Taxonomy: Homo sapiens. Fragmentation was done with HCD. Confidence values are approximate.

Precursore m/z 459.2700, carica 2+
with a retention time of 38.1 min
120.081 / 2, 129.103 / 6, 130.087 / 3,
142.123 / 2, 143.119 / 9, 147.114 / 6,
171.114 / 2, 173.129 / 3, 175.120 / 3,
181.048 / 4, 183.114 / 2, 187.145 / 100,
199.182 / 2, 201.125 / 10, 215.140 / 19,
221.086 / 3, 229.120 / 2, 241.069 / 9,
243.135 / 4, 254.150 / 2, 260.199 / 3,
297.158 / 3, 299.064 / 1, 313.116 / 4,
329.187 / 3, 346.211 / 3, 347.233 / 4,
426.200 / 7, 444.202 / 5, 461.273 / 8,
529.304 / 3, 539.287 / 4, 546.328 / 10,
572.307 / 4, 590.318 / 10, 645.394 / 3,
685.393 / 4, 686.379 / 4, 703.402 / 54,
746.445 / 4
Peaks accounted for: {"y1 +K": 147.114, "y2 +I": 260.199, "y3 +S": 347.233, "y4 +N": 461.273, "y5 +E": 590.318, "y6 +L": 703.402, "b2 +TL": 215.140, "y1-H2O": 129.103, "y1-NH3": 130.087, "y5-H2O": 572.307, "y6-H2O": 685.393, "y6-NH3": 686.379, "a2": 187.145, "internal SI-CO": 173.129, "internal SI-H2O": 183.114, "internal SI": 201.125, "internal LE": 243.135}
Shortlist:
1. TLLENSIK - very strong, 99%
Formula: C40H72N10O14; Monoisotopic mass: 916.5229 Da; Mass error: +2.7 ppm; Intensity explained: 73%; Source protein: Endonuclease/exonuclease/phosphatase family domain-containing protein 1 (EEPD1, Q7L9B9); Precursor neutral mass: 916.525 Da; Stretches of unproven order: T1-L2